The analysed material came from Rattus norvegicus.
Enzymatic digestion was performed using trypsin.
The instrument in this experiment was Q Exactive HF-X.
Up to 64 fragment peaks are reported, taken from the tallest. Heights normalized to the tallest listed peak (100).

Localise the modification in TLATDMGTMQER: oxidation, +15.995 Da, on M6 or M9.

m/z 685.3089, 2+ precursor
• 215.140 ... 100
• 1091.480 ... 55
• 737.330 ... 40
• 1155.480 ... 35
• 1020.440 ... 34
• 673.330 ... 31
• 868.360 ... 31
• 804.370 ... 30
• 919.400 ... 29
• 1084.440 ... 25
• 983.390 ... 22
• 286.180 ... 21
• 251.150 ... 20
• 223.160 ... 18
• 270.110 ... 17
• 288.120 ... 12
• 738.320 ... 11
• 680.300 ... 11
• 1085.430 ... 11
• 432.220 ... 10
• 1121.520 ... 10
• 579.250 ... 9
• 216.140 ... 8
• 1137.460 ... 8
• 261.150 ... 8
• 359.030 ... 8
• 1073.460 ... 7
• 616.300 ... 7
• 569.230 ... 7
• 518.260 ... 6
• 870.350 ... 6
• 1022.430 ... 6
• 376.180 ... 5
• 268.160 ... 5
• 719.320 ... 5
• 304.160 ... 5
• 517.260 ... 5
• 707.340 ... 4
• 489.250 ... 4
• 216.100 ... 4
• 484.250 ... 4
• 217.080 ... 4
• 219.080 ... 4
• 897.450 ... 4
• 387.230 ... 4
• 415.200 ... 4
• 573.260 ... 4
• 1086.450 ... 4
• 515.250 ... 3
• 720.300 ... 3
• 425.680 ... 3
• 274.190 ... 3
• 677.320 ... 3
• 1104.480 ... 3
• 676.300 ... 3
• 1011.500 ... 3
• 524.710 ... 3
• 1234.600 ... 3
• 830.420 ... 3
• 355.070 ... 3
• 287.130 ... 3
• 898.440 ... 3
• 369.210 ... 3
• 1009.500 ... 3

On the basis of y4 at 579.250, y5 at 680.300 and y6 at 737.330, the site that fits is M9, not M6. Modified at M9: TLATDMGTM(+15.99)QER.

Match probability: 99%
Fragment ions: 215.140 = b2, 217.080 = int(TD), 270.110 = int(ATD-18), 286.180 = b3, 287.130 = y2-17, 288.120 = int(ATD), 304.160 = y2, 369.210 = b4-18, 387.230 = b4, 415.200 = y3-17, 425.680 = y7-18^2, 432.220 = y3, 569.230 = y10-18^2, 579.250 = y4, 673.330 = y6-64, 676.300 = precursor-18^2, 680.300 = y5, 719.320 = y6-18, 720.300 = y6-17, 737.330 = y6, 804.370 = y7-64, 868.360 = y7, 919.400 = y8-64, 983.390 = y8, 1020.440 = y9-64, 1084.440 = y9, 1091.480 = y10-64, 1137.460 = y10-18, 1155.480 = y10